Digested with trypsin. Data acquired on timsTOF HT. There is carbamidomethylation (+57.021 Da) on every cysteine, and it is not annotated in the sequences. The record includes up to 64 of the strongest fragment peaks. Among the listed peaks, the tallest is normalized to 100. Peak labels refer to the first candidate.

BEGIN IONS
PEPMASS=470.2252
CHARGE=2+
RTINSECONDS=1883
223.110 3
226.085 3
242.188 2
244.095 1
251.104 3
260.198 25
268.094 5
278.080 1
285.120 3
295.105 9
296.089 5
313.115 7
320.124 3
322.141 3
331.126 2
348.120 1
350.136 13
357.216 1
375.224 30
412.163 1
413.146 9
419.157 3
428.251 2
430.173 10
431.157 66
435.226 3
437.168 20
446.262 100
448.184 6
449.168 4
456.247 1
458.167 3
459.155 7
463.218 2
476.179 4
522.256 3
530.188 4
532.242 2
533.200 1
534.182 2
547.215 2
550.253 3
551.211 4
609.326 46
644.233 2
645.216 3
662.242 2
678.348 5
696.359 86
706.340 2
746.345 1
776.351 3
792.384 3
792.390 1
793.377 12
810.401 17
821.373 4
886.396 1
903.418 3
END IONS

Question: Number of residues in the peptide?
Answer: A total of 8 residues.

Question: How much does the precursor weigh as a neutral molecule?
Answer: It comes to 938.436 Da, via (m/z − 1.00728) × 2.

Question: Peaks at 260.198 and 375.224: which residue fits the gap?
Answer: The difference is 115.026, which corresponds to aspartate (D), residue mass 115.027.

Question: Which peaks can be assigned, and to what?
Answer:
y4	446.26
y6	696.36
y5	609.33
y3	375.22
y2	260.20
int. SYAD	437.17
y7	810.40
int. YAD	350.14
y7-NH3	793.38
b3-H2O	313.12
y6-H2O	678.35
b4-H2O	476.18
int. SY-CO	223.11
int. SYA	322.14
int. SY	251.10
b2-H2O	226.09
y4-H2O	428.25
b3	331.13
b5-H2O	547.22
y2-H2O	242.19
b6-H2O	662.24
int. YADI	463.22
y3-H2O	357.22
b2	244.10
y7-H2O	792.39

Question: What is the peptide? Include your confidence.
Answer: ENSYADIK, very high

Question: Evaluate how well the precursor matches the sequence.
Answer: The calculated m/z is 470.2245, so the error is +1.4 ppm.